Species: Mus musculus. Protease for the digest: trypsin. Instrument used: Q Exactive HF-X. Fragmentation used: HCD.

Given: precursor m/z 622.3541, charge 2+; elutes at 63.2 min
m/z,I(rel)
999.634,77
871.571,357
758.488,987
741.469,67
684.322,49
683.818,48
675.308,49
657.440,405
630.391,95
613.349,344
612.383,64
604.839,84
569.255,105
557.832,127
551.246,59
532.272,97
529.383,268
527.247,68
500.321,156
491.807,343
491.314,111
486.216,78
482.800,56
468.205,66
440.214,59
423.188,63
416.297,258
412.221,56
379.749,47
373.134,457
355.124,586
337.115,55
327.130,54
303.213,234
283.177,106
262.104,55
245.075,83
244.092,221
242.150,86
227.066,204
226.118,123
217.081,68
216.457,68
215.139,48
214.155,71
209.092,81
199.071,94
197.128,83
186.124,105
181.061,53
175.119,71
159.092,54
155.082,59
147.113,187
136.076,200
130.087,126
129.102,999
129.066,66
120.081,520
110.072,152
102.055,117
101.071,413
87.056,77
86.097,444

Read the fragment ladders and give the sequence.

The precursor ion (m/z 622.3541, charge 2+) has a neutral mass of 1242.694 Da.

Reading the y ions from the C-terminus, with water plus a proton (19.018) as the start:
y1 147.113: +128.095 = K
y2 303.213: +156.100 = R
y3 416.297: +113.084 = L/I
y4 529.383: +113.086 = L/I
y5 657.440: +128.057 = Q
y6 758.488: +101.048 = T
y7 871.571: +113.083 = L/I
y8 999.634: +128.063 = Q
What remains between the final y ion and the whole peptide (MH+)? 244.07 = a mass that would fit D + E

From a start of one proton (1.007), the b ions read from the N-terminal end:
b2 245.075: +244.068 = a mass that would fit D + E
b3 373.134: +128.059 = Q
b4 486.216: +113.082 = L/I

Combined: (244.068 Da)QLTQLLRK. These steps give only the mass of each gap. Read L as L or I.

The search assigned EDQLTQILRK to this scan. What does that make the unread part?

Gap 244.068 -> ED (244.070)
Whole peptide: calculated 1242.693 Da, measured 1242.694.

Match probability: 0.99
Peak assignments:
86.097,L/I immonium
101.071,Q immonium
102.055,a1
129.102,y1-H2O
130.087,y1-NH3
147.113,y1
197.128,int(LT-H2O)
214.155,int(QL-CO)
215.139,int(LT)
217.081,a2
227.066,b2-H2O
242.150,int(QL)
244.092,int(DQ)
245.075,b2
303.213,y2
355.124,b3-H2O
373.134,b3
379.749,y6²⁺
416.297,y3
468.205,b4-H2O
486.216,b4
491.314,y8-H2O²⁺
491.807,y8-NH3²⁺
500.321,y8²⁺
529.383,y4
557.832,y9²⁺
569.255,b5-H2O
613.349,parent-H2O²⁺
657.440,y5
758.488,y6
871.571,y7
999.634,y8